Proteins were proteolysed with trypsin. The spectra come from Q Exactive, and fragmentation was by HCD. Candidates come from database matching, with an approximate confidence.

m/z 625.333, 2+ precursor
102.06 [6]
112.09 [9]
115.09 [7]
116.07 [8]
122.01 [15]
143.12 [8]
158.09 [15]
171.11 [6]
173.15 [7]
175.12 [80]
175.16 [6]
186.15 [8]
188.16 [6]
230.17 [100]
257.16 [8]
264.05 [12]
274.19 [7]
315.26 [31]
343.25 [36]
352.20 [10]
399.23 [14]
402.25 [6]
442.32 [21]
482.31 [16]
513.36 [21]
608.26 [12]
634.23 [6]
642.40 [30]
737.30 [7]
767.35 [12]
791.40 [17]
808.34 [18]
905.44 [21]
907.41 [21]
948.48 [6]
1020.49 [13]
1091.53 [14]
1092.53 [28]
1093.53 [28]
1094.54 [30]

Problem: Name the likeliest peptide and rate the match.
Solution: (+229.16)-IVAEC(+45.99)NAVR
Posterior probability: 0.99

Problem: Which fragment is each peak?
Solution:
175.12  y1+
274.19  y2+
608.26  y5+
737.30  y6+
808.34  y7+
907.41  y8+
343.25  b1+
442.32  b2+
513.36  b3+
642.40  b4+
791.40  b5+
905.44  b6+
158.09  y1-NH3+
257.16  y2-NH3+
315.26  a1+
143.12  internal VA-CO
171.11  internal VA
264.05  internal C(+45.99)N
102.06  immonium E
112.09  immonium R-NH3
230.17  intact tag

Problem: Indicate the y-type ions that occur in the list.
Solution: y1, y2, y5, y6, y7 and y8.

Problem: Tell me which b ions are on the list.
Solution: b1, b2, b3, b4, b5 and b6.

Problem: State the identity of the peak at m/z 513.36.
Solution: The ion observed at m/z 513.36 is b3+. It represents the first 3 residues (IVA), charge 1+.